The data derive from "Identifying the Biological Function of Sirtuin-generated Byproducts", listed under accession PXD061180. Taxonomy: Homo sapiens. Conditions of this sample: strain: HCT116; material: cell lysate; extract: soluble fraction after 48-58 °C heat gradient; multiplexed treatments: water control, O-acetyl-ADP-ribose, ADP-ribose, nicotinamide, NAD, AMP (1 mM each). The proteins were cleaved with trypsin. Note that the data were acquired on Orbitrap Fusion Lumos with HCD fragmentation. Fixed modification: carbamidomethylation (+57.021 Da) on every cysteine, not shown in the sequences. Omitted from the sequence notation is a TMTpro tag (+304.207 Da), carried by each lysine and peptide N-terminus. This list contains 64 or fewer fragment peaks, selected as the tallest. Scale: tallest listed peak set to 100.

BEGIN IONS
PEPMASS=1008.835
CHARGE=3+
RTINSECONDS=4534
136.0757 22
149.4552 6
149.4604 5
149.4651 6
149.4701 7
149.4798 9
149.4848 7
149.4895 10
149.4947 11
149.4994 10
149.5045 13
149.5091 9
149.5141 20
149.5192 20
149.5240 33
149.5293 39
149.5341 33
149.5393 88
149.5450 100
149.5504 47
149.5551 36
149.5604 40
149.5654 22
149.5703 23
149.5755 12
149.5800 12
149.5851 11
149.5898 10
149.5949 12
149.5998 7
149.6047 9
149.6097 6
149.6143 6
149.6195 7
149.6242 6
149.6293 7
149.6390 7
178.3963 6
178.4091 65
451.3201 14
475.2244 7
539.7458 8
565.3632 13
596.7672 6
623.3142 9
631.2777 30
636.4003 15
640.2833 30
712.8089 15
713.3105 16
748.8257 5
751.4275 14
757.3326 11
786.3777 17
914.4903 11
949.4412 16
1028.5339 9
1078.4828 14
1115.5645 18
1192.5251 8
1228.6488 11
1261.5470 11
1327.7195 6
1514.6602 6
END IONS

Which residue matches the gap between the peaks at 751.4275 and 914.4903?
Difference 163.0628, in line with tyrosine (Y) (residue mass 163.0633).

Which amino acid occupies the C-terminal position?
Residue: lysine (K).

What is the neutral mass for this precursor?
3023.483 Da, from (m/z − 1.00728) × 3.

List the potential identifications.
  GNM(+15.99)YYENSYALAVLSNYDANK, firm, 99%

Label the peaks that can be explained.
136.08	imm(Y)
1115.56	y7
786.38	b4
949.44	b5
636.40	y3
451.32	y1
1078.48	b6
751.43	y4
565.36	y2
914.49	y5
1228.65	y8
1261.55	b8-H2O
1028.53	y6
623.31	b3
1192.53	b7
1327.72	y9

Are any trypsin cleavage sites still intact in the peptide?
It has none.

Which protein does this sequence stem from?
Epidermal growth factor receptor (EGFR, P00533), residues 109 to 129.